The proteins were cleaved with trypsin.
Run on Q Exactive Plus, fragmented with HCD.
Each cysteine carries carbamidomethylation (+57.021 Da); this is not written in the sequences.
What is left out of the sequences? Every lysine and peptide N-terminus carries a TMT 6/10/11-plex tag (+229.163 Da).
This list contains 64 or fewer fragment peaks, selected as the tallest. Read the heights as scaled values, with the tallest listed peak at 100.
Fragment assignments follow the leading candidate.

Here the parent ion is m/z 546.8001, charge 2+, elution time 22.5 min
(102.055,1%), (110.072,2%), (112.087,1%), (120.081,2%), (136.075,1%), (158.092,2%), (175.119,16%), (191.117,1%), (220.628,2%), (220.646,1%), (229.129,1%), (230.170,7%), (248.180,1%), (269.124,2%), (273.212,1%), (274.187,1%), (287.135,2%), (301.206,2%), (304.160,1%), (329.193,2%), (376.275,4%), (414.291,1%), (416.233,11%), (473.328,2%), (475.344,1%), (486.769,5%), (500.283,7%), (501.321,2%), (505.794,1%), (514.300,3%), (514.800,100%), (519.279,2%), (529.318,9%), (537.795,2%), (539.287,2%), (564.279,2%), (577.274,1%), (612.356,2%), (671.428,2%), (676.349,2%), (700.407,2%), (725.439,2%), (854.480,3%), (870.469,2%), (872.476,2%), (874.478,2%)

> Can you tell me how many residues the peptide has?
The peptide has 7 residues.

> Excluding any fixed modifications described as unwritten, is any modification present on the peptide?
Yes, the peptide bears oxidation on M4.

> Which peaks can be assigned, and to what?
175.119 [y1], 304.160 [y2], 564.279 [y4], 301.206 [b1], 414.291 [b2], 529.318 [b3], 676.349 [b4], 158.092 [y1-NH3], 287.135 [y2-NH3], 500.283 [y4-CH4SO], 612.356 [b4-CH4SO], 725.439 [b5-CH4SO], 854.480 [b6-CH4SO], 273.212 [a1], 501.321 [a3], 514.800 [precursor-CH4SO++], 537.795 [precursor-H2O++], 102.055 [E immonium], 112.087 [R-NH3 immonium], 230.170 [whole tag]

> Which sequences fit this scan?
{"ALDM(+15.99)IER": "99%"}

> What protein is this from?
CoA protein activase (DQK91_20115, A0A6P1ZAP5), residues 1359 to 1365.